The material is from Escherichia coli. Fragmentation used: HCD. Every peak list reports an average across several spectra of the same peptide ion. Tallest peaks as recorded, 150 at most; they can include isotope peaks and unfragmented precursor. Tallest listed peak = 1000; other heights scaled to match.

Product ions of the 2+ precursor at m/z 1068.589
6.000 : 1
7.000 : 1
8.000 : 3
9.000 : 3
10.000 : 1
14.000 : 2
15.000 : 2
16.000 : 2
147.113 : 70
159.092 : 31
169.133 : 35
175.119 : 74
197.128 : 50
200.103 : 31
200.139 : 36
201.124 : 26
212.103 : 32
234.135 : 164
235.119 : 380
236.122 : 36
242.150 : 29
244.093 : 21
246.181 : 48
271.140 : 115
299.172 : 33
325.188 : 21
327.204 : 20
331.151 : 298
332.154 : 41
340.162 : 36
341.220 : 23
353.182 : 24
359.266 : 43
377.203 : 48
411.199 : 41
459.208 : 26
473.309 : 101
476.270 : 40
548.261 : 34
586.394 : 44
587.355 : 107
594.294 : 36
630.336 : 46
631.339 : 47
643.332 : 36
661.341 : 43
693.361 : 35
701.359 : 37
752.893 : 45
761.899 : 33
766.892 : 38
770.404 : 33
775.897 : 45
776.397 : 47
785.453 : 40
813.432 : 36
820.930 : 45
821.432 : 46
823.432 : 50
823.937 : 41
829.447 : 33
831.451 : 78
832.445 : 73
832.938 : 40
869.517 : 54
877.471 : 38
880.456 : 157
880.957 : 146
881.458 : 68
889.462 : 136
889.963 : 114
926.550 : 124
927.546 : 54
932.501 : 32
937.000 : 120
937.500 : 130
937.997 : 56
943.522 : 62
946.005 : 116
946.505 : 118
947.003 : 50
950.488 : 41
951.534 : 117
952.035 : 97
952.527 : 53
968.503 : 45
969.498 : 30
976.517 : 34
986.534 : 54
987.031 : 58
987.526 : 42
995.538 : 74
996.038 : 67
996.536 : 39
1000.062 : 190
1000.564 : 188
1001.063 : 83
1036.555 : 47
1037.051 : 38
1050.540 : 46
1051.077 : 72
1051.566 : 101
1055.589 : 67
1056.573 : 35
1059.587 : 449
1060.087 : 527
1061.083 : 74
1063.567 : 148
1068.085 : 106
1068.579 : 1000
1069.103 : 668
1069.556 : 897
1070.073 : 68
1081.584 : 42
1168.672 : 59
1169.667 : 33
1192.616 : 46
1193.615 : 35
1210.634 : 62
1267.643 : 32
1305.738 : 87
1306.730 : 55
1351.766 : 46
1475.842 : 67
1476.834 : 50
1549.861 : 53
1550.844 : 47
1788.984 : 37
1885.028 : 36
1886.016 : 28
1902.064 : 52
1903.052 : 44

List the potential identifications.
{"HPNQALGLHLEGPWLNLVK": 0.99}

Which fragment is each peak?
147.113 y1; 246.181 y2; 359.266 y3; 473.309 y4; 586.394 y5; 869.517 y7; 926.550 y8; 1055.589 y9; 1168.672 y10; 1305.738 y11; 1475.842 y13; 1902.064 y17; 951.534 y17(2+); 1000.062 y18(2+); 235.119 b2; 548.261 b5; 661.341 b6; 831.451 b8; 968.503 b9; 1081.584 b10; 1210.634 b11; 1267.643 b12; 775.897 b14(2+); 889.462 b16(2+); 946.005 b17(2+); 995.538 b18(2+); 1885.028 y17-NH3; 331.151 b3-H2O; 459.208 b4-H2O; 643.332 b6-H2O; 813.432 b8-H2O; 950.488 b9-H2O; 1192.616 b11-H2O; 766.892 b14-H2O(2+); 823.432 b15-H2O(2+); 880.456 b16-H2O(2+); 937.000 b17-H2O(2+); 986.534 b18-H2O(2+); 1059.587 parent-H2O(2+); 1068.579 parent(2+); 200.103 int QA; 212.103 int PN; 242.150 int ALG; 327.204 int NLV; 340.162 int PNQ; 341.220 int LNL; 411.199 int PNQA; 159.092 immonium W; 236.122 b2+i; 332.154 b3-H2O+i; 776.397 b14(2+)+i; 823.937 b15-H2O(2+)+i; 832.445 b8+i; 880.957 b16-H2O(2+)+i; 881.458 b16-H2O(2+)+2i; 889.963 b16(2+)+i; 927.546 y8+i; 937.500 b17-H2O(2+)+i; 937.997 b17-H2O(2+)+2i; 946.505 b17(2+)+i; 947.003 b17(2+)+2i; 952.035 y17(2+)+i; 952.527 y17(2+)+2i; 969.498 b9+i; 987.031 b18-H2O(2+)+i; 987.526 b18-H2O(2+)+2i; 996.038 b18(2+)+i; 996.536 b18(2+)+2i; 1000.564 y18(2+)+i; 1001.063 y18(2+)+2i; 1060.087 parent-H2O(2+)+i; 1169.667 y10+i; 1193.615 b11-H2O+i; 1306.730 y11+i; 1476.834 y13+i; 1886.016 y17-NH3+i; 1903.052 y17+i

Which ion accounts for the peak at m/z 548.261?
The peak at m/z 548.261 comes from b5, that is, the first 5 residues (HPNQA), charge 1+.

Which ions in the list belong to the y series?
y1, y2, y3, y4, y5, y7, y8, y9, y10, y11, y13, y17 and y18.

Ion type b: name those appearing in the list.
b2, b5, b6, b8, b9, b10, b11, b12, b14, b16, b17 and b18.